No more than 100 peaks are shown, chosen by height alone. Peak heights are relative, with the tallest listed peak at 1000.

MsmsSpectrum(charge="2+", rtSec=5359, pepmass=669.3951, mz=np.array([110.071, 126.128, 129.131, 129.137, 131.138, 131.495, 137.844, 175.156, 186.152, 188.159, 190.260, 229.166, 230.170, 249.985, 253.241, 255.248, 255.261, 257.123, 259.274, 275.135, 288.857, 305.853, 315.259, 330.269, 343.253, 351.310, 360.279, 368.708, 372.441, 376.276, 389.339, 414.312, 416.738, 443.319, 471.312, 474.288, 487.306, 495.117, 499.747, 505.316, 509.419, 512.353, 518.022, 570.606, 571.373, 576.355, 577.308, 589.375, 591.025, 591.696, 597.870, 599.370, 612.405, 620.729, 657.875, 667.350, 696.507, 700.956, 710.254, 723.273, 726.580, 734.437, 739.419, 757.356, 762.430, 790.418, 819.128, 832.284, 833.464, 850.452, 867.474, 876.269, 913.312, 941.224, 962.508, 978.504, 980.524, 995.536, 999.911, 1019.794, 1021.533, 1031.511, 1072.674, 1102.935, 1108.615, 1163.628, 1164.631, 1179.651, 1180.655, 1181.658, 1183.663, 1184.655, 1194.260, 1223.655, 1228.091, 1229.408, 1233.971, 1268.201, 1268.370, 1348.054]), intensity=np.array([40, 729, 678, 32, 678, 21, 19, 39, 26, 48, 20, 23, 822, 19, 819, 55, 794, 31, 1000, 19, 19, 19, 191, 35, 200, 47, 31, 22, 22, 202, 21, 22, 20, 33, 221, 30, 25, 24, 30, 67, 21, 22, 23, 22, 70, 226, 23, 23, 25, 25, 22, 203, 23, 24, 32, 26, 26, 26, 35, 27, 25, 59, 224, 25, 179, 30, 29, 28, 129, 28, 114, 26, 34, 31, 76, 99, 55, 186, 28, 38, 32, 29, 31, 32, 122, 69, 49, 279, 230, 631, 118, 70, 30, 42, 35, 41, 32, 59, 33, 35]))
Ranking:
1. [TMT6plex]-LQQYAEK[TMT6plex], 0.99
Chemical formula: C55[13C]8H102N12[15N]2O17
Intensity explained: 47%
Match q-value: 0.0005
Protein match: Elongation factor 1-beta (MGAL_10B089654, A0A8B6H785)
Residues: 143-149
Species: Mytilus galloprovincialis
Order not fixed by the main ion series: none
Ions assigned: reporter ion 126.128; reporter ion 129.131; reporter ion 129.137; reporter ion 131.138; tag ion 230.170; a1 315.259; b1 343.253; y1 376.276; a2 443.319; b2 471.312; y2-H2O 487.306; y2 505.316; a3 571.373; y3 576.355; b3 599.370; a4 734.437; y4 739.419; b4 762.430; b5 833.464; y5-NH3 850.452; y5 867.474; b6 962.508; y6-NH3 978.504; y6 995.536

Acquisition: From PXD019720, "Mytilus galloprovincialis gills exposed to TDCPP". Taxon: Mytilus galloprovincialis. Recorded for this sample: run type: fraction series; material: gills; mixed conditions: control, solvent control (acetone) and TDCPP 10 µg/L at 7 and 28 days; extract: high pH reversed-phase peptide fraction; fraction: fraction 4. enzyme=trypsin. Mass spectrometer used: LTQ Orbitrap Elite.